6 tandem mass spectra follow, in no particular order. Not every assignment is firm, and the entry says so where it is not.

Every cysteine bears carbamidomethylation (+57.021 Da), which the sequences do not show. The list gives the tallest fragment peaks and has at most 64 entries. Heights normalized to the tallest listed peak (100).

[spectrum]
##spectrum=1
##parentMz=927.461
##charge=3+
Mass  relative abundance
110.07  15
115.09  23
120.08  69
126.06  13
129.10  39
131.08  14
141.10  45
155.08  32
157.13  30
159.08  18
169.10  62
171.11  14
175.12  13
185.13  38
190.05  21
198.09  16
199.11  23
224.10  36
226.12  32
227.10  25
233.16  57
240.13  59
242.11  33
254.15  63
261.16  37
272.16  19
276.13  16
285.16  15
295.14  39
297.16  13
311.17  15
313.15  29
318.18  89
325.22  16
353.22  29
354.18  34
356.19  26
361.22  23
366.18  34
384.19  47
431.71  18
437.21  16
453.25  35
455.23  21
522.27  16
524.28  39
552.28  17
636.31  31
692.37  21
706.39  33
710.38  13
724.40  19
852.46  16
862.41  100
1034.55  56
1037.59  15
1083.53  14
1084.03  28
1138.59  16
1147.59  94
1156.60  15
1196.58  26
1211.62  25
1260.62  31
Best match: no peptide assigned

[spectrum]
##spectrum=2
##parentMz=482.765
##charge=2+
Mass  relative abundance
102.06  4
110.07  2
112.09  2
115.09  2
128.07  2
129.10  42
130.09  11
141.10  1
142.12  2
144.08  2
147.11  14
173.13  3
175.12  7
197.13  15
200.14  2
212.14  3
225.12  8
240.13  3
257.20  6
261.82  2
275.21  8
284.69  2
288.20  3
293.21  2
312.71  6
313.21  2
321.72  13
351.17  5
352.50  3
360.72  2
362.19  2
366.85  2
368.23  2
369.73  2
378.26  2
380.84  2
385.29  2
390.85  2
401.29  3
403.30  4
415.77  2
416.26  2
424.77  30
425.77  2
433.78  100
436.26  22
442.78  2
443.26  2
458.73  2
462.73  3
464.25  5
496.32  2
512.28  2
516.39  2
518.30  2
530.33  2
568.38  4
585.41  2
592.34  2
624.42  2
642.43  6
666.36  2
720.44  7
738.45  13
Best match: PVPS[+79.9663]TKKK 0.75; else PVPST[+79.9663]KKK 0.25
Localization is not certain.
Labelled peaks (top candidate): 129.10 [y1-H2O] | 130.09 [y1-NH3] | 147.11 [y1] | 197.13 [b2] | 257.20 [y2-H2O] | 275.21 [y2] | 360.72 [b7-H3PO4²⁺] | 385.29 [y3-H2O] | 403.30 [y3] | 433.78 [parent-H3PO4²⁺] | 464.25 [b5-H3PO4] | 592.34 [b6-H3PO4] | 720.44 [b7-H3PO4]

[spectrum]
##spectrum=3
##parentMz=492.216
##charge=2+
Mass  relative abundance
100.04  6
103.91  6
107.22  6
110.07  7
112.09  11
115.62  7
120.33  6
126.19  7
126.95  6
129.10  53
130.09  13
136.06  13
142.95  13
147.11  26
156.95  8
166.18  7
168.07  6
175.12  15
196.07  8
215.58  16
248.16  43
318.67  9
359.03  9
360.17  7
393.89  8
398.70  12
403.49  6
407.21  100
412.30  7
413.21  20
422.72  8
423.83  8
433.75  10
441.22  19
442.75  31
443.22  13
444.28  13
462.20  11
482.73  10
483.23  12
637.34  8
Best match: Y[+79.9663]VVLT[+79.9663]TK 0.90
Labelled peaks: 129.10 [y1-H2O] | 130.09 [y1-NH3] | 147.11 [y1] | 248.16 [y2] | 443.22 [parent-H3PO4²⁺] | 444.28 [y4-H3PO4] | 483.23 [parent-H2O²⁺]

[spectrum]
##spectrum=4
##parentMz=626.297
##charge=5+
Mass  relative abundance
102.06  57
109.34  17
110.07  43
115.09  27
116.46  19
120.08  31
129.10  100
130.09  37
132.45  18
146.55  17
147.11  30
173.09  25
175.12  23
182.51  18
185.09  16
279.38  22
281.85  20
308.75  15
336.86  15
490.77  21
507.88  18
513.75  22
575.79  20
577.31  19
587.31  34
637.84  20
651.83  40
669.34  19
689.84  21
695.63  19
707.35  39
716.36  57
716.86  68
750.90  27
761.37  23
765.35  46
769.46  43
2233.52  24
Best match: unknown

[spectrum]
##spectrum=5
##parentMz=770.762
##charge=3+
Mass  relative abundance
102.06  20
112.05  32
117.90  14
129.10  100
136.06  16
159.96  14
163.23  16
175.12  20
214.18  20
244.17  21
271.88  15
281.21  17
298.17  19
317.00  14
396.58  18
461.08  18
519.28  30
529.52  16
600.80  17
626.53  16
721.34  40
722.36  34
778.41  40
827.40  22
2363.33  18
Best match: unidentified

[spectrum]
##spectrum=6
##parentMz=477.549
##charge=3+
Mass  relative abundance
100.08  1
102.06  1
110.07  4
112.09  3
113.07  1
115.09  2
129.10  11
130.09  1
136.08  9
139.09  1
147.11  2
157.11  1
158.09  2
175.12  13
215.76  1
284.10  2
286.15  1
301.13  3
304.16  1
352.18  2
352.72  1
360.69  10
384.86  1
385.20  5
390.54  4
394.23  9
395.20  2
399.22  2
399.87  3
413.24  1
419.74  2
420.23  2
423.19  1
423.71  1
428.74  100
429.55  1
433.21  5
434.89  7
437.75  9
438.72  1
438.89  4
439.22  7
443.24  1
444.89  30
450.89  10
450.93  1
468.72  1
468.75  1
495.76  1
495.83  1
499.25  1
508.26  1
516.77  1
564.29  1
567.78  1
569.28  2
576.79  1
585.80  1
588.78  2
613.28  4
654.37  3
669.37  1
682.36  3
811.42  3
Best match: YHRSS[+79.9663]PYRER 0.95; else YHRS[+79.9663]SPYRER 0.05
Localization is not certain.
Labelled peaks (top candidate): 102.06 [imm E] | 110.07 [imm H] | 112.09 [imm R-NH3] | 136.08 [imm Y] | 157.11 [y1-H2O] | 158.09 [y1-NH3] | 175.12 [y1] | 286.15 [y2-H2O] | 301.13 [b2] | 304.16 [y2] | 352.18 [y5-NH3²⁺] | 360.69 [y5²⁺] | 395.20 [y6-H3PO4²⁺] | 423.19 [y9³⁺] | 438.72 [y7-H3PO4²⁺] | 439.22 [b3-H2O] | 443.24 [y3-NH3] | 444.89 [parent-H3PO4³⁺] | 516.77 [y8-H3PO4²⁺] | 613.28 [b5-H3PO4]

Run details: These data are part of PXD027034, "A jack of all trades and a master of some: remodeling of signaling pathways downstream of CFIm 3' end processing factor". The sample originates from Homo sapiens. The spectra were recorded on Q Exactive HF.